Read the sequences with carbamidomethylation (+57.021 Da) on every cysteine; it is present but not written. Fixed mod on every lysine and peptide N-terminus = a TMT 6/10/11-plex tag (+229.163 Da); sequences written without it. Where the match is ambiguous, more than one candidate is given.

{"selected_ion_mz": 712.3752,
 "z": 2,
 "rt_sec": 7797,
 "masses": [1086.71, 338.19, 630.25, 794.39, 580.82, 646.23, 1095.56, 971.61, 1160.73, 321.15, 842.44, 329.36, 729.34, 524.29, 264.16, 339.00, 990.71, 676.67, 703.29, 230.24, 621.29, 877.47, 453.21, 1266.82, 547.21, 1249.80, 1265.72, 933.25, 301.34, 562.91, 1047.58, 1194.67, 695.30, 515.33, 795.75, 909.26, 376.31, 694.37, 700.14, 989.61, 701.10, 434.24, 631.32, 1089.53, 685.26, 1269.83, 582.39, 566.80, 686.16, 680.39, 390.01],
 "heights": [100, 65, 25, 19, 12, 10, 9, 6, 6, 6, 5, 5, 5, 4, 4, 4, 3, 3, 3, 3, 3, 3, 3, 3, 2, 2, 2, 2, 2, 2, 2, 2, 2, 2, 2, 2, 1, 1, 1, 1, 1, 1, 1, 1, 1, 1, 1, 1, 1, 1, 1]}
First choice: VWDVLEDYR [near certain]
Modifications: only the fixed ones; Molecular formula: C63[13C]4H99N14[15N]O19; Precursor mass error: +0.9 ppm
Interpreted peaks: y2 338.19, y3 453.21, y6 794.39, y8 1095.56, b1 329.36, b3 630.25, b4 729.34, b5 842.44, b6 971.61, b7 1086.71, b8 1249.80, y2-NH3 321.15, a1 301.34, prec-H2O 2+ 703.29, b3 isotope 631.32

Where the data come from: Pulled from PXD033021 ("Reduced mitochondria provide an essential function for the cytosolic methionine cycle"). Derived from Paratrimastix pyriformis. The proteins were cleaved with trypsin. Instrument and fragmentation method: Orbitrap Fusion, CID. MS2 resolution: low (0.5 m/z tolerance).